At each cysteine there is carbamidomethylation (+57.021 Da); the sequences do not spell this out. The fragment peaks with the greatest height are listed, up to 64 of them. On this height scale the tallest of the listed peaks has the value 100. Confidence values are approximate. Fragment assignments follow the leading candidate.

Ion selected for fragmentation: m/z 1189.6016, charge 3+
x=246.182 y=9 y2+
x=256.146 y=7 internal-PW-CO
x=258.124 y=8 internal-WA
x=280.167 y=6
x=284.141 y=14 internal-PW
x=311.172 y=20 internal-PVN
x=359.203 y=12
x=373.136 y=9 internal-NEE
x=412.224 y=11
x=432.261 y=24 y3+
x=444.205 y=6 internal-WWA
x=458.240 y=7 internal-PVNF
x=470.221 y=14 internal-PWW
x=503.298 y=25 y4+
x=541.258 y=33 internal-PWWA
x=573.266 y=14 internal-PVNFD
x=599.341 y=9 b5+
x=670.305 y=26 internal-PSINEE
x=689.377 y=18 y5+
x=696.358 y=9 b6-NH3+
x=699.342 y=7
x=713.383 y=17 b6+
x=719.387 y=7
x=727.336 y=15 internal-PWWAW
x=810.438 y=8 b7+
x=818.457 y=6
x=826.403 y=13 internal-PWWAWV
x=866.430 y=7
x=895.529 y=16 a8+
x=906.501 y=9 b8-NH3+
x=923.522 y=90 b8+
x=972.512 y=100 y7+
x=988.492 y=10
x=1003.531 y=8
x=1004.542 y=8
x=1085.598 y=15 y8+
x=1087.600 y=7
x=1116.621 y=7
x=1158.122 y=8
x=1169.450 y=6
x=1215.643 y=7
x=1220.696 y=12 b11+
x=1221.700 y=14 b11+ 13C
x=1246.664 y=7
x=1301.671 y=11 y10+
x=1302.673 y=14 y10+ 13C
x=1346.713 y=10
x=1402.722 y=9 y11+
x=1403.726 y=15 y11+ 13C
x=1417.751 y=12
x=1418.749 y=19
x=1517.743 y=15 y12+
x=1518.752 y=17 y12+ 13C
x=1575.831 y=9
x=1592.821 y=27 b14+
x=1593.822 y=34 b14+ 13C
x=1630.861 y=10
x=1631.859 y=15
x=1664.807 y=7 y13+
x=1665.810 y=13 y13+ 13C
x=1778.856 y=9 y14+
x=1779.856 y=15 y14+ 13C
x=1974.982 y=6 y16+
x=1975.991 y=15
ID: KLLEDNPIPSINEEPVNFDTSEIPWWAWVK (confidence 99%)
Modifications: none
Molecular formula: C167H244N38O49
Precursor mass error: +1.7 ppm
Share of listed intensity explained: 78%
Neutral mass: 3565.783 Da
Stretches of unproven order: K1-D5, P9-I11, N12-E14, P15-V16, S21-E22, P24-W25, V29-K30

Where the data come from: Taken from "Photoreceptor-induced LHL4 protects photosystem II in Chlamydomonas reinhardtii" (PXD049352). The specimen is from Chlamydomonas reinhardtii. enzyme=trypsin. The instrument in this experiment was Orbitrap Exploris 480.